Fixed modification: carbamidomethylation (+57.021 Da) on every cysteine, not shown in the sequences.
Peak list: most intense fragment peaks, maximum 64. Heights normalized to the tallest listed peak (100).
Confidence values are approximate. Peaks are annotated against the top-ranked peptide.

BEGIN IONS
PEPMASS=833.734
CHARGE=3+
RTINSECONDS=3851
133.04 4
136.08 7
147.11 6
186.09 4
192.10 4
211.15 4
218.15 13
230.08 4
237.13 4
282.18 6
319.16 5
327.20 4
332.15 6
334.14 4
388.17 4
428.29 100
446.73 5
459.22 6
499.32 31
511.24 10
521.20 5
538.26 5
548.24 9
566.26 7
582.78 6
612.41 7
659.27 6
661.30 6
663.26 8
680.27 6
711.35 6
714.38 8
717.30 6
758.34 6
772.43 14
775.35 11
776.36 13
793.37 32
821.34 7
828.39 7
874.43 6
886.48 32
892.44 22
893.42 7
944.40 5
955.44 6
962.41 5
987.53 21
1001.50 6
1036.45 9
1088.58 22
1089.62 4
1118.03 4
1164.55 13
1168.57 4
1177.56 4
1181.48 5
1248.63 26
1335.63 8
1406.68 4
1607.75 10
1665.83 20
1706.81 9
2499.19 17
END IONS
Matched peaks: 218.15 y2 +AK | 428.29 y4 +PL | 499.32 y5 +A | 612.41 y6 +L | 772.43 y7 +C | 886.48 y8 +N | 987.53 y9 +T | 1088.58 y10 +T | 1335.63 y12 +SC | 1406.68 y13 +A | 1607.75 y15 +SN | 1706.81 y16 +V | 1118.03 y21(2+) | 1168.57 y22(2+) +T | 793.37 b7 | 892.44 b8 +V | 1164.55 b11 +SNA | 334.14 b3-H2O | 548.24 b5-H2O | 663.26 b6-NH3 | 775.35 b7-H2O | 776.36 b7-NH3 | 874.43 b8-H2O | 237.13 a2 | 2499.19 p | 282.18 int LAP | 327.20 int VNI | 136.08 immonium Y
Hits:
1. YTSDVNIVSNASCTTNCLAPLAK - 0.99
PTMs: only the fixed ones; Monoisotopic mass: 2498.1781 Da; Bond coverage: 14 of 22; Residues whose order the peaks leave open: S3-I7, S9-N10, S12-C13, P20-L21, A22-K23

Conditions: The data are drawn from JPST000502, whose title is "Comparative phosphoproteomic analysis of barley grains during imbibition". Experimental condition: organism: Hordeum vulgare; strain: Golden Promise; material: embryo; extract: phosphopeptide enrichment (HAMMOC, titania). The digestion used trypsin. What were the spectra measured on? TripleTOF 5600.